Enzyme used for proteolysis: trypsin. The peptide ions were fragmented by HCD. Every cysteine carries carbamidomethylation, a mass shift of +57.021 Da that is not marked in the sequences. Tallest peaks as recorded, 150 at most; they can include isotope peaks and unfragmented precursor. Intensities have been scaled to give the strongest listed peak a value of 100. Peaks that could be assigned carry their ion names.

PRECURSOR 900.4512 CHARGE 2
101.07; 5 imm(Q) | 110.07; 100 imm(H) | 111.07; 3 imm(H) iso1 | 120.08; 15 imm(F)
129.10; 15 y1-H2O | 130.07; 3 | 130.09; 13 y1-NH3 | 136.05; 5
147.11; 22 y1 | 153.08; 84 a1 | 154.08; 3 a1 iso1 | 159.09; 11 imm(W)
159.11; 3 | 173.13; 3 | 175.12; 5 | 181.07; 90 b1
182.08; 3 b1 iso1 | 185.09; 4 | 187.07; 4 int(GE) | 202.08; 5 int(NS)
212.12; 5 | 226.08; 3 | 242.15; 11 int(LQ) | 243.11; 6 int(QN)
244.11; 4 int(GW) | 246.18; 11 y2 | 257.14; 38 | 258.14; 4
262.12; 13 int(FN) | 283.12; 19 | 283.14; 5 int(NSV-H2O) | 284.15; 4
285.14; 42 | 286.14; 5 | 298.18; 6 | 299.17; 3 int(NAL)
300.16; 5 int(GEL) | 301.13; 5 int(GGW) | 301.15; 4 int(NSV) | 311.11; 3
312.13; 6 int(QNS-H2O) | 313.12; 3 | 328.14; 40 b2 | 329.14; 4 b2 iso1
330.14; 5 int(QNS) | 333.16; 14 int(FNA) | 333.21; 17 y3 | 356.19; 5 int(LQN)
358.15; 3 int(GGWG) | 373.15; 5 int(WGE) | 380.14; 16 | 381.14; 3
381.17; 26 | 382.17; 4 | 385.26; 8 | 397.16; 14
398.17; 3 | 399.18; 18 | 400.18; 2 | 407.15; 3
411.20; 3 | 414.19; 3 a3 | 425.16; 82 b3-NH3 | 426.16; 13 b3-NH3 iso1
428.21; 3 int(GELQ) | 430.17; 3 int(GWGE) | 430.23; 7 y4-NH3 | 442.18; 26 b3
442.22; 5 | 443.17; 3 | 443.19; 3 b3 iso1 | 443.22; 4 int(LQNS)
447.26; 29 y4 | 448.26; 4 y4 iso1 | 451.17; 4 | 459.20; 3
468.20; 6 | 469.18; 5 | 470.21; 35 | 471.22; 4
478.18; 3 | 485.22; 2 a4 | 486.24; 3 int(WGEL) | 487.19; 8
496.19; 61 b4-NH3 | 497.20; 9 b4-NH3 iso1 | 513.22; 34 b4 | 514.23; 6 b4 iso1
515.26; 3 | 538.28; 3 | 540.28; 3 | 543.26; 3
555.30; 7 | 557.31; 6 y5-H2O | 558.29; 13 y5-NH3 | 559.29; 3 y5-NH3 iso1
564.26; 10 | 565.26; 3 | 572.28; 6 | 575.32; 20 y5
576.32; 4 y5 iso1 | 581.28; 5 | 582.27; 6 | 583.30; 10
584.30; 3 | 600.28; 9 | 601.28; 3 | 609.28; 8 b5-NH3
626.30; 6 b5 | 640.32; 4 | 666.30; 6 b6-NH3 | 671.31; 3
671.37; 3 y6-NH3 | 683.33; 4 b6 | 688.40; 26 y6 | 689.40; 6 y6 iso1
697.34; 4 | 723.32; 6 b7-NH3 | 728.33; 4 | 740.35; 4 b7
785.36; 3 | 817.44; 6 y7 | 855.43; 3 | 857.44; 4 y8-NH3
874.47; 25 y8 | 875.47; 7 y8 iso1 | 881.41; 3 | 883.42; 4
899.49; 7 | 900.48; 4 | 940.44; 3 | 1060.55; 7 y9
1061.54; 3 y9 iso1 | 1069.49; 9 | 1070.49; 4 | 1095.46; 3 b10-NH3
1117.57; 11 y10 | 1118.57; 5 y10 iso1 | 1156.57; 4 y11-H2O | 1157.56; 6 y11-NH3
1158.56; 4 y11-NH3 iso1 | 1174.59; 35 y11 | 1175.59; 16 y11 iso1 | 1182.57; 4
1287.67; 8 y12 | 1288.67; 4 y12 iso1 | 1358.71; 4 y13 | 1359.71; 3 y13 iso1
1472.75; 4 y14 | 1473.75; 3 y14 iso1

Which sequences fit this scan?
(+43.01)-HFNALGGWGELQNSVK (firm, 99%)